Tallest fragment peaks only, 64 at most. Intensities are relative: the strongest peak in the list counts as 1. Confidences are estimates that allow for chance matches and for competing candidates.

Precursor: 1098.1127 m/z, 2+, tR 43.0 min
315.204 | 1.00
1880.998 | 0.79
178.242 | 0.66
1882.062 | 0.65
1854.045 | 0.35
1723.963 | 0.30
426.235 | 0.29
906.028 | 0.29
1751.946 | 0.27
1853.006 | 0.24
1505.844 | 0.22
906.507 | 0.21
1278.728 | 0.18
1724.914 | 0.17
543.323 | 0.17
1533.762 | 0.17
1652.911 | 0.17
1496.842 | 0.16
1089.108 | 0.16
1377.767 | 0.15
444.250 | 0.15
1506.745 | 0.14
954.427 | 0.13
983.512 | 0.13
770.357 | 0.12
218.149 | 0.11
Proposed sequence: VIGDGISANRPVVVQFVEPAK, 90%
Elemental formula: C99H163N27O29
Mass error: -0.1 ppm
Share of listed intensity explained: 55%
Cleavages seen: 9 of 20
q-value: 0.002
Measured neutral mass: 2194.211 Da
Assignments: 218.15 is y2; 315.20 is y3; 444.25 is y4; 543.32 is y5; 906.03 is y17++; 983.51 is b10; 1278.73 is b13; 1377.77 is b14; 1505.84 is b15; 1652.91 is b16; 1751.95 is b17; 1881.00 is b18; 426.24 is y4-H2O; 1089.11 is prec-H2O++

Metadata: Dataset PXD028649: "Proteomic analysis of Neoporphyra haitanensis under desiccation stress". Sample source (organism): Pyropia haitanensis. Freeze-dried thalli lysed in SDT buffer, acetone-precipitated, trypsin-digested, desalted; peptides fractionated and analysed by nano-LC (Easy-nLC 1200, PepMap C18) MS/MS on an Orbitrap Fusion Lumos; label-free quantification. Experimental condition: material: thalli; treatment: desiccation to 5% relative water content. Digestion enzyme: trypsin. Acquisition: HCD on Orbitrap Fusion Lumos.